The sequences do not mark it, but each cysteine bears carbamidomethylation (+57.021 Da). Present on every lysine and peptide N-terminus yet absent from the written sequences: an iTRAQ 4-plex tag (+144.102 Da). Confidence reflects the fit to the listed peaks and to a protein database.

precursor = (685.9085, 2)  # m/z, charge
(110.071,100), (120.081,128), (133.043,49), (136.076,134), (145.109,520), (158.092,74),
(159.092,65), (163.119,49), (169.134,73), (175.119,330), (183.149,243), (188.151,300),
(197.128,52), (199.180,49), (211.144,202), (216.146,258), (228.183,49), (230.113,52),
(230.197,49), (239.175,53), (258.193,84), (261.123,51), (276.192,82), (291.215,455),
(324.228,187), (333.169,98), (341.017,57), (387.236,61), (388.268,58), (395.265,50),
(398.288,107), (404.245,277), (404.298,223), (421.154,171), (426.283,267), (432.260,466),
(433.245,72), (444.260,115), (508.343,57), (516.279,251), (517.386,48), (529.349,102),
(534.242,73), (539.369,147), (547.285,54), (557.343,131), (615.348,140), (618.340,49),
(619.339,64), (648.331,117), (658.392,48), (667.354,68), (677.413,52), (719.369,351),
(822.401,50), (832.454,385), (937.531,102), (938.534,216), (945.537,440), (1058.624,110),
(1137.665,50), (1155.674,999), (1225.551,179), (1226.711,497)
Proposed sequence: APILIATDVASR (confidence 99%)
Modified residues: only the fixed ones
Formula: C58[13C]3H107N16[15N]O18
Calculated mass: 1369.8051 Da
Share of listed intensity explained: 53%
Bond coverage: 9 of 11
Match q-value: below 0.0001
Matched peaks: 1155.67 [y11], 145.11 [tag ion], 432.26 [y4], 945.54 [y9], 832.45 [y8], 719.37 [y7], 175.12 [y1], 188.15 [a1], 426.28 [b3], 216.15 [b1], 183.15 [internal PI-CO], 211.14 [internal PI], 324.23 [internal PIL], 539.37 [b4], 648.33 [y6], 1058.62 [y10], 398.29 [a3], 158.09 [y1-NH3], 547.29 [y5], 1137.67 [y11-H2O]

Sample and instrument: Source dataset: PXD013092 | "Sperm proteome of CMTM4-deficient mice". Sample source (organism): Mus musculus. Conditions of this sample: material: sperm; itraq mix: Cmtm4 knockout and wild type. Enzyme used for proteolysis: trypsin. The measurements were made on Q Exactive.